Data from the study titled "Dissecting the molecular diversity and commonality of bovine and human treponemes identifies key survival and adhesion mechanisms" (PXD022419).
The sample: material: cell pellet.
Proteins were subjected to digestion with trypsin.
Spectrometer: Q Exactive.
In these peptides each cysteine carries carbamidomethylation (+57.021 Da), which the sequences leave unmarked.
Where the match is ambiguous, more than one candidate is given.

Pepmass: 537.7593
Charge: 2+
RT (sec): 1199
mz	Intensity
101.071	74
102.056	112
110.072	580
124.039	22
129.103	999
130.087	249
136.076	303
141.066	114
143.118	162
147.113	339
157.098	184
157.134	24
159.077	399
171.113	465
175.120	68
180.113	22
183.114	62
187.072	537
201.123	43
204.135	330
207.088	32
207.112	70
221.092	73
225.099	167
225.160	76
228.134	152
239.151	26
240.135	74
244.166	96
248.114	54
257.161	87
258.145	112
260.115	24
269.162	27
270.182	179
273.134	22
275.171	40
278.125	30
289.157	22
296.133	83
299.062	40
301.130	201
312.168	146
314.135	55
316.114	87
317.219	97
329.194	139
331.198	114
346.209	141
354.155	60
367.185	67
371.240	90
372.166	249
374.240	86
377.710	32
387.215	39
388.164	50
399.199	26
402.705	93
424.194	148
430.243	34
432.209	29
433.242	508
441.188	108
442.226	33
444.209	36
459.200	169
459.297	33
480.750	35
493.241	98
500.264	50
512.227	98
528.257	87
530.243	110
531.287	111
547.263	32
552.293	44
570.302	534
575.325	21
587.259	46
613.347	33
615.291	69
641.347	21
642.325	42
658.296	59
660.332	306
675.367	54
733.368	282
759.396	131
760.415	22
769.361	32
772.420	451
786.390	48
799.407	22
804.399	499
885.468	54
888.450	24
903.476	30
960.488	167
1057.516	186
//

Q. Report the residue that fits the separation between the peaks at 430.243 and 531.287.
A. The distance between the peaks is 101.044, which fits the residue mass of threonine (T), 101.048.

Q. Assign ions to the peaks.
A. 175.120 is y1 +R, 329.194 is y3 +PG, 430.243 is y4 +T, 531.287 is y5 +T, 660.332 is y6 +E, 759.396 is y7 +V, 888.450 is y8 +E, 187.072 is b2 +GE, 316.114 is b3 +E, 312.168 is y3-NH3, 642.325 is y6-H2O, 159.077 is a2, 102.056 is E immonium

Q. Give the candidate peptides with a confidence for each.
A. GEEVETTPGR, 0.99
Probable co-eluting peptide: LGVAYHSAQK/2 at m/z 537.29, with 147.113 is y1, 171.113 is b2, 270.182 is b3, 275.171 is y2, 346.209 is y3, 433.242 is y4, 570.302 is y5, 641.347 is b6, 733.368 is y6, 799.407 is b8, 804.399 is y7, 903.476 is y8, 960.488 is y9